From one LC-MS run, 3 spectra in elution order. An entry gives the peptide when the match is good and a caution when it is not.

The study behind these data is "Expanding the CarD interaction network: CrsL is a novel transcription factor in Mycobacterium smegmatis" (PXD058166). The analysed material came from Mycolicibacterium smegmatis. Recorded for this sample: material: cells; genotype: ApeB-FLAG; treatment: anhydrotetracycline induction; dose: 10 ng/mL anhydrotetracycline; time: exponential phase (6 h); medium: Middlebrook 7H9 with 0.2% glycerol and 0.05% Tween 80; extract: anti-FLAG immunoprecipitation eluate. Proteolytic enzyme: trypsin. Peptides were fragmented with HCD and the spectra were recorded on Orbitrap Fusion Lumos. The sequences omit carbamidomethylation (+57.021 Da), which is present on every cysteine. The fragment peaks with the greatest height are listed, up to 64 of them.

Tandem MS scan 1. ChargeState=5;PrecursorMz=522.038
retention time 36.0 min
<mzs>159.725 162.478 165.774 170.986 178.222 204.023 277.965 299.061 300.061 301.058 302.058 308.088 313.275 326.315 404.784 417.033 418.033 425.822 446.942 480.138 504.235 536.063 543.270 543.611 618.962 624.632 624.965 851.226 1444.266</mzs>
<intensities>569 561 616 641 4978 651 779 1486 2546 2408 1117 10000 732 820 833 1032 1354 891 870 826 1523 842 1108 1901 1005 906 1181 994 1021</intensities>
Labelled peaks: none
Ranking: none found
Observed mass: 2605.154 Da

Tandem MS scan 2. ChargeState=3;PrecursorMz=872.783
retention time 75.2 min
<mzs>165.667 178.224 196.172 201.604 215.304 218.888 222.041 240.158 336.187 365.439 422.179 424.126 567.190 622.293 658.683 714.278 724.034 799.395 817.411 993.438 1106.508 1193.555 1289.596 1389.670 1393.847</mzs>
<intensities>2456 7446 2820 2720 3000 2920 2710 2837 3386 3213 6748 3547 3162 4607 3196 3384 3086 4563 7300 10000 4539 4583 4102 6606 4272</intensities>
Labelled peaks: none
Ranking: unassigned
Observed mass: 2615.327 Da

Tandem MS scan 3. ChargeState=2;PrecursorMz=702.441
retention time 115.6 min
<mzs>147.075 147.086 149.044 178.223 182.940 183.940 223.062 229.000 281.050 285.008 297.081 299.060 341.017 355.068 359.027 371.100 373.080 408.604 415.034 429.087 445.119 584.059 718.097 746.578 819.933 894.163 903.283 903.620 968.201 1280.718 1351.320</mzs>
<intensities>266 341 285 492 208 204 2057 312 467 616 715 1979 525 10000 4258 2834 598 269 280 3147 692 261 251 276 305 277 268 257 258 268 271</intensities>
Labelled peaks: none
Ranking: unidentified
Observed mass: 1402.867 Da